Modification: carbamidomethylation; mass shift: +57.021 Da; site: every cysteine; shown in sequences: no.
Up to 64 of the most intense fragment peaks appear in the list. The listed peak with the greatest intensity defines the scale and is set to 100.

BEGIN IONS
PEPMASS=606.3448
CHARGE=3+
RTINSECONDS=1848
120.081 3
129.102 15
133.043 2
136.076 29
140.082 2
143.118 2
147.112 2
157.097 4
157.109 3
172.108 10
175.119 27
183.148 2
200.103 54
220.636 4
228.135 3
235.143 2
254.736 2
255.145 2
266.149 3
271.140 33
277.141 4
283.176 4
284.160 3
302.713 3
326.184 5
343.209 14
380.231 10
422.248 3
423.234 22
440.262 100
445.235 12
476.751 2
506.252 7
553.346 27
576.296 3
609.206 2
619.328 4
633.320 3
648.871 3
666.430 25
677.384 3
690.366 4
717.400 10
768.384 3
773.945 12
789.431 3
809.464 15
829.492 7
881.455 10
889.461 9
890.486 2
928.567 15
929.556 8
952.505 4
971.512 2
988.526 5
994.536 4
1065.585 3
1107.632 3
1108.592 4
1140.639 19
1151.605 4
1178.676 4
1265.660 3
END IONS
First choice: [Carbamyl]-GVALHRPDVYLLPPAR
Match probability: 90%
Modifications: carbamylation on the N-terminus
Calculated mass: 1816.0108 Da
Error: +1.0 ppm
Share of listed intensity explained: 78%
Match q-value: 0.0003
Measured neutral mass: 1816.013 Da
Order not shown by the fragments: G1-V2, P7-D8, P14-A15
Peak labels: 136.08 imm. Y, 157.11 y1-H2O, 172.11 y3²⁺, 175.12 y1, 200.10 b2, 220.64 y4²⁺, 266.15 internal-PPA, 271.14 b3, 326.18 y3-NH3, 343.21 y3, 422.25 y4-H2O, 423.23 y4-NH3, 440.26 y4, 445.24 b8²⁺, 553.35 y5, 576.30 b10²⁺, 648.87 y11²⁺, 666.43 y6, 677.38 b6, 717.40 y12²⁺, 773.95 y13²⁺, 809.46 y14²⁺, 829.49 y7, 889.46 b8, 928.57 y8, 971.51 b9-NH3, 988.53 b9, 1140.64 y10, 1151.61 b10

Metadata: Sampled organism(s): Homo sapiens. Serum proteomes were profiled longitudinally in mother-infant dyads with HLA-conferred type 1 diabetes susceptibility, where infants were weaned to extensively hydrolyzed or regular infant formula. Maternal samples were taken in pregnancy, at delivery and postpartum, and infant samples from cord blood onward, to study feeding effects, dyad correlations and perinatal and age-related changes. The sample: material: serum; clinical group: HLA-conferred type 1 diabetes risk. Protein cleavage by trypsin. The measurements used Q Exactive HF as the mass spectrometer and HCD for fragmentation.